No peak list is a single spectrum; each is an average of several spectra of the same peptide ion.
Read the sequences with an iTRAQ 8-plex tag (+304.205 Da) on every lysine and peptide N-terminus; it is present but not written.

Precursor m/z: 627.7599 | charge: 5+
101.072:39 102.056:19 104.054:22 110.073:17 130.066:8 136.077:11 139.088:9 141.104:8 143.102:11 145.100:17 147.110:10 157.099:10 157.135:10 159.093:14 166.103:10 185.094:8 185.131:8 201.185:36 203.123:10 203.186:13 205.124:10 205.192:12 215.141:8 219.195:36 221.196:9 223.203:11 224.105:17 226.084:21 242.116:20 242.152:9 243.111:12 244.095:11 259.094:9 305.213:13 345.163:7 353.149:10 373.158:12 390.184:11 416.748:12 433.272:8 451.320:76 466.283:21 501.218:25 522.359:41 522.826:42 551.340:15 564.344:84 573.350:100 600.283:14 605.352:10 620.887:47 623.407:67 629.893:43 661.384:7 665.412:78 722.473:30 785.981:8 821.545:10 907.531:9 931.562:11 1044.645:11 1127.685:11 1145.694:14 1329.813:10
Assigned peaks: imm Q = 101.072 | imm E = 102.056 | imm M = 104.054 | int PS-CO = 157.099 | int LA-CO = 157.135 | int PS = 185.094 | int LA = 185.131 | int LT = 215.141 | int PSG-H2O = 224.105 | int NE-H2O = 226.084 | int PSG = 242.116 | int LQ = 242.152 | int QN = 243.111 | int NE = 244.095 | int EE = 259.094 | intact tag = 305.213 | int PSGM = 373.158 | b4²⁺ = 416.748 | y1 = 451.320 | b5²⁺ = 466.283 | int PSGMQ = 501.218 | y2 = 522.359 | b6²⁺ = 522.826 | b7-H2O²⁺ = 564.344 | b7²⁺ = 573.350 | int PSGMQV = 600.283 | b8-H2O²⁺ = 620.887 | y3 = 623.407 | b8²⁺ = 629.893 | y10²⁺ = 661.384 | b9²⁺ = 665.412 | y4 = 722.473 | b11²⁺ = 785.981 | y5 = 821.545 | b13²⁺ = 907.531 | b5 = 931.562 | b6 = 1044.645 | b7-H2O = 1127.685 | b7 = 1145.694 | b9 = 1329.813
Interpretation: RIEEVLTLALQNEPSGMQVVTAK - firm, 99%
Modified residues: only the fixed ones
Theoretical neutral mass: 3133.7630 Da
Explained intensity: 77%
Protein match: Lon protease (lon, P0A9M0)
Residues: 762-784
Order not fixed by the main ion series: R1-E4, L10-Q11, N12-E13, P14-Q18

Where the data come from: Organism(s): Escherichia coli. The peptide ions were fragmented by HCD.